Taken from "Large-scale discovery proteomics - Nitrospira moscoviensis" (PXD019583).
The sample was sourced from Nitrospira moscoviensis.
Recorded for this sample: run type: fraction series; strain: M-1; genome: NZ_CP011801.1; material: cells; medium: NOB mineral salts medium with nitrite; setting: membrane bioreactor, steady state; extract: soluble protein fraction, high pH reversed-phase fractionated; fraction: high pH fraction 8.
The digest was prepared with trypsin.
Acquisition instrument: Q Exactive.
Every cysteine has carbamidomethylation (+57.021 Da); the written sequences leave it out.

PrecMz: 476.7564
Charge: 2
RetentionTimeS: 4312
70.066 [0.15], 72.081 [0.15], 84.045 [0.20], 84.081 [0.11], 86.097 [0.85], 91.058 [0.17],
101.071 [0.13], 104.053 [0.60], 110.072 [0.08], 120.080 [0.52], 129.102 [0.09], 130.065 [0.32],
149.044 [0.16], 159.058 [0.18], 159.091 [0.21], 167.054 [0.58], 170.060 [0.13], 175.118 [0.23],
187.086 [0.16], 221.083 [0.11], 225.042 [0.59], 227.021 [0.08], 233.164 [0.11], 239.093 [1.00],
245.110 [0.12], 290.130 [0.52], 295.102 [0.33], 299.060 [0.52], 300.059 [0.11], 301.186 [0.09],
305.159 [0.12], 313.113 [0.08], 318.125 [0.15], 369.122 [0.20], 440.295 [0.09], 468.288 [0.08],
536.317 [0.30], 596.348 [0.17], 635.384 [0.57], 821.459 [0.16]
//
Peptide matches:
1. MWVTIFR: 0.99
Calculated mass: 951.5000 Da
Intensity explained: 42%
Backbone bonds with an ion: 4 of 6
From protein: Alanine--tRNA ligase (alaS, A0A0K2GD80)
Species: Nitrospira moscoviensis
Measured neutral mass: 951.498 Da
Stretches of unproven order: T4-F6
Fragment ions:
y1 175.118
y4 536.317
y5 635.384
y6 821.459
b2 318.125
y2-NH3 305.159
a2 290.130
imm V 72.081
imm L/I 86.097
imm M 104.053
imm F 120.080
imm W 159.091